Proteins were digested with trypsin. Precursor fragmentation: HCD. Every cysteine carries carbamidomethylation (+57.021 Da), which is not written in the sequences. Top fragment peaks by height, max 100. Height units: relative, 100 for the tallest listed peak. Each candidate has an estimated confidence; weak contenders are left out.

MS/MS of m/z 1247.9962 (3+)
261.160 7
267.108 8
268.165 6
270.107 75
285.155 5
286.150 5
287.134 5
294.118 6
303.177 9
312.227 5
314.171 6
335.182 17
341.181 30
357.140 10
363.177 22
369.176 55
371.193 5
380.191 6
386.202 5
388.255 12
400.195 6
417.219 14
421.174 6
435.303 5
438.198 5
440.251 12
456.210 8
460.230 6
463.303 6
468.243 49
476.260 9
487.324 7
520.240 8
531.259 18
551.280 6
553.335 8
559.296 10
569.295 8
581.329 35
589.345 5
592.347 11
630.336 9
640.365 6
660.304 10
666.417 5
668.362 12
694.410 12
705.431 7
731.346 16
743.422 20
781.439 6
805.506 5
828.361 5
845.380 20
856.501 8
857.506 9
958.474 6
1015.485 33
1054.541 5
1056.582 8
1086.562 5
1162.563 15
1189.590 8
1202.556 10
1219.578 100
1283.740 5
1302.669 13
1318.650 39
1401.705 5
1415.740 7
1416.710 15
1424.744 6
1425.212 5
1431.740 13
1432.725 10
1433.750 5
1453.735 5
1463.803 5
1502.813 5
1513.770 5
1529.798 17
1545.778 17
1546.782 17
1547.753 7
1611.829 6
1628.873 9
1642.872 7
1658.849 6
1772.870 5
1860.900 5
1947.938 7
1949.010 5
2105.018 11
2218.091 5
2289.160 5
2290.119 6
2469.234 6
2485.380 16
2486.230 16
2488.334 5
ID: LSPGDVVIIPAGHPVAISASSNLNLVGFGINAENNQR selected as M+1 (confidence 80%); or LSPGDVVIIPAGHPVAISASSN(deam)LNLVGFGINAENNQR (confidence 5%)
Observed mass: 3740.967 Da (M+1 peak)
Marked peaks (first sequence):
* 268.165 = int(PVA)
* 270.107 = int(PGD)
* 285.155 = int(GIN)
* 286.150 = y2-17
* 303.177 = y2
* 312.227 = int(VVI)
* 314.171 = int(DVV)
* 357.140 = int(SPGD)
* 363.177 = int(PAGH)
* 369.176 = int(PGDV)
* 371.193 = int(GDVV)
* 400.195 = y3-17
* 417.219 = y3
* 460.230 = int(PAGHP)
* 468.243 = int(PGDVV)
* 531.259 = y4
* 551.280 = b6-18
* 559.296 = int(PAGHPV)
* 569.295 = b6
* 581.329 = int(PGDVVI)
* 640.365 = a7
* 660.304 = y5
* 668.362 = b7
* 731.346 = y6
* 781.439 = b8
* 828.361 = y7-17
* 845.380 = y7
* 958.474 = y8
* 1015.485 = y9
* 1162.563 = y10
* 1202.556 = y11-17
* 1219.578 = y11
* 1302.669 = y25-18^2
* 1318.650 = y12
* 1415.740 = y28-17^2
* 1431.740 = y13
* 1545.778 = y14
* 1546.782 = y14 13C
* 1658.849 = y15
* 1772.870 = y16
* 2105.018 = y20
* 2218.091 = y21
* 2289.160 = y22